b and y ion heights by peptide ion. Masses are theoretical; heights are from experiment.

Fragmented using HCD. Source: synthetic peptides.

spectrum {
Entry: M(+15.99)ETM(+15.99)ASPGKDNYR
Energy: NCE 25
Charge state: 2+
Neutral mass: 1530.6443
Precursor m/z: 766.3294
m/z|интенсивность|отнесение
175.119|60|y1
277.085|160|b2
338.182|30|y2
378.133|120|b3
452.225|230|y3
525.168|100|b4
567.252|160|y4
577.767|70|y10^2
596.205|110|b5
628.290|629|y11^2
683.237|270|b6
692.812|40|y12^2
752.369|50|y6
849.421|999|y7
936.453|370|y8
965.407|30|b9
1007.490|280|y9
1080.434|110|b10
1154.526|180|y10
1255.574|80|y11
1357.540|20|b12
}

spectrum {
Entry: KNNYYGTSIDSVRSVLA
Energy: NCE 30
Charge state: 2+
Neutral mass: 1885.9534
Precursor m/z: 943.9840
m/z|интенсивность|отнесение
203.139|50|y2
243.145|190|b2
357.188|160|b3
520.251|210|b4
545.341|140|y5
644.409|60|y6
683.315|250|b5
731.441|649|y7
740.336|40|b6
749.868|100|b13^2
793.384|90|b14^2
841.384|110|b7
842.918|310|b15^2
846.468|320|y8
879.936|30|y16^2
899.460|430|b16^2
928.416|50|b8
959.552|160|y9
1041.500|40|b9
1046.584|360|y10
1147.632|250|y11
1156.527|110|b10
1204.653|999|y12
1367.717|589|y13
1530.780|80|y14
}

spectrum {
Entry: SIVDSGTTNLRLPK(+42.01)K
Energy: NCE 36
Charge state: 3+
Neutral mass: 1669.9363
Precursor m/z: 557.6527
m/z|интенсивность|отнесение
147.113|240|y1
201.123|989|b2
300.192|60|b3
317.218|180|y2
414.271|729|y3
455.795|60|y7^2
506.319|180|y8^2
527.355|170|y4
556.843|200|y9^2
585.354|410|y10^2
628.870|999|y11^2
677.870|150|b13^2
683.456|350|y5
686.383|889|y12^2
735.917|629|y13^2
796.540|250|y6
910.583|480|y7
1011.631|579|y8
1112.679|180|y9
1169.700|220|y10
1256.732|220|y11
1354.733|20|b13
1371.759|100|y12
}

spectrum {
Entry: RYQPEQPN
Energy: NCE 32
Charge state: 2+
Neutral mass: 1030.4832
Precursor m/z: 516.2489
m/z|интенсивность|отнесение
133.061|80|y1
230.114|999|y2
320.172|40|b2
337.666|30|b5^2
448.230|470|b3
584.267|30|y5
674.326|490|b5
802.384|919|b6
}

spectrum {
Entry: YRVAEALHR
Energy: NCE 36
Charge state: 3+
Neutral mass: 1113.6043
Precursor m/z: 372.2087
m/z|интенсивность|отнесение
156.593|260|y2^2
175.119|929|y1
213.135|90|y3^2
248.653|30|y4^2
312.178|999|y2
313.174|130|y5^2
320.172|639|b2
419.240|340|b3
425.262|470|y3
476.278|20|y8^2
490.277|480|b4
496.299|350|y4
619.320|839|b5
625.342|80|y5
690.357|190|b6
696.379|30|y6
}

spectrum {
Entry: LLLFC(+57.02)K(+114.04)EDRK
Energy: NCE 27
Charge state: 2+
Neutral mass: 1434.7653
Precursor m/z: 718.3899
m/z|интенсивность|отнесение
147.113|70|y1
227.175|609|b2
303.214|300|y2
340.259|220|b3
418.241|60|y3
475.230|40|y6^2
547.283|60|y4
548.764|380|y7^2
605.306|999|y8^2
645.337|60|b9^2
661.848|390|y9^2
789.421|190|y5
949.452|430|y6
1096.520|699|y7
1133.566|160|b8
1209.604|470|y8
1289.667|50|b9
}

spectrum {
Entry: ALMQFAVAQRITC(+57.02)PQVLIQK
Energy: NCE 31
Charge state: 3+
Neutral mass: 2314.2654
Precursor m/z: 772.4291
m/z|интенсивность|отнесение
147.113|90|y1
185.128|559|b2
275.171|270|y2
316.169|130|b3
388.255|240|y3
413.263|20|y7^2
444.228|110|b4
501.340|260|y4
558.803|20|b10^2
591.296|60|b5
600.408|60|y5
678.395|30|y11^2
742.424|100|y12^2
777.943|430|y13^2
825.519|220|y7
827.477|420|y14^2
862.996|749|y15^2
936.530|999|y16^2
985.550|100|y8
1000.559|480|y17^2
1066.079|390|y18^2
1086.598|60|y9
}